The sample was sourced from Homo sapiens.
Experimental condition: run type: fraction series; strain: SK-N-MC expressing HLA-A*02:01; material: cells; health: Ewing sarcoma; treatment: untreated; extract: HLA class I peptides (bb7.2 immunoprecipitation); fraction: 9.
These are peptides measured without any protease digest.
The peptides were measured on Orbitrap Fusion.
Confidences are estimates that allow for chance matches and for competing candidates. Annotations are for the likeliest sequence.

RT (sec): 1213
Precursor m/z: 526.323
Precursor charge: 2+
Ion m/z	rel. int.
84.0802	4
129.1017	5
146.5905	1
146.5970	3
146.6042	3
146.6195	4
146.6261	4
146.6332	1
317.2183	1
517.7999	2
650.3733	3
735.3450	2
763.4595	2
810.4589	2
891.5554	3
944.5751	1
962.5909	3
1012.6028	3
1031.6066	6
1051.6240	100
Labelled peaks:
mz,ion
810.4589,y_7+
650.3733,b_5+
763.4595,b_6+
891.5554,b_7+
962.5909,b_8+
944.5751,b_8-H2O+
84.0802,imm K-NH3
Possible peptides:
1. KIHRDIKAA | probable
Calculated mass: 1050.6298 Da
Matched intensity: 11%
Cleavages seen: 5 of 8
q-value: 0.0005
Observed mass: 1050.631 Da